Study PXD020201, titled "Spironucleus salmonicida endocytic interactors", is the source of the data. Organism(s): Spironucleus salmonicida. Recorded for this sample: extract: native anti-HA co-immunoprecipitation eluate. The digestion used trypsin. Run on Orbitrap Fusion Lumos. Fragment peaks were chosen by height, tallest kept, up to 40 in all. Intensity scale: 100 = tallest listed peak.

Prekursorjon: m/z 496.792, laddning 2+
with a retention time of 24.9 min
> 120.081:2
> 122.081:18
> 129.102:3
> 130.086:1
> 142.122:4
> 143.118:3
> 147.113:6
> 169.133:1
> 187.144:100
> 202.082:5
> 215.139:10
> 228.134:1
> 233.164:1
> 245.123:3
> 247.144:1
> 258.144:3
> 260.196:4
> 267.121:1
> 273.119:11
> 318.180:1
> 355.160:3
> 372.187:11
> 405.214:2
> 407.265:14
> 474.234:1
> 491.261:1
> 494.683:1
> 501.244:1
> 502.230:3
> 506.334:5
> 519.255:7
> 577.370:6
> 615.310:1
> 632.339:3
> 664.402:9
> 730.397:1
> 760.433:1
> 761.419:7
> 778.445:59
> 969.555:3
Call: TINSAVFIK (confidence 0.99)
PTMs: none; Explained intensity: 82%; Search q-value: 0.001; Protein match: Ribosomal protein L7 (SS50377_17199, V6LF62); Species: Spironucleus salmonicida; Precursor neutral mass: 991.569 Da; Residues the ladder does not order: T1-I2
Interpreted peaks: 187.144 [a2], 778.445 [y7], 407.265 [y3], 273.119 [internal NSA], 372.187 [internal NSAV], 215.139 [b2], 664.402 [y6], 761.419 [y7-NH3], 577.370 [y5], 147.113 [y1], 202.082 [internal NS], 506.334 [y4], 260.196 [y2], 258.144 [internal SAV], 129.102 [y1-H2O], 405.214 [internal SAVF], 120.081 [imm(F)], 130.086 [y1-NH3], 318.180 [internal AVF], 760.433 [y7-H2O], 247.144 [internal VF], 228.134 [internal IN]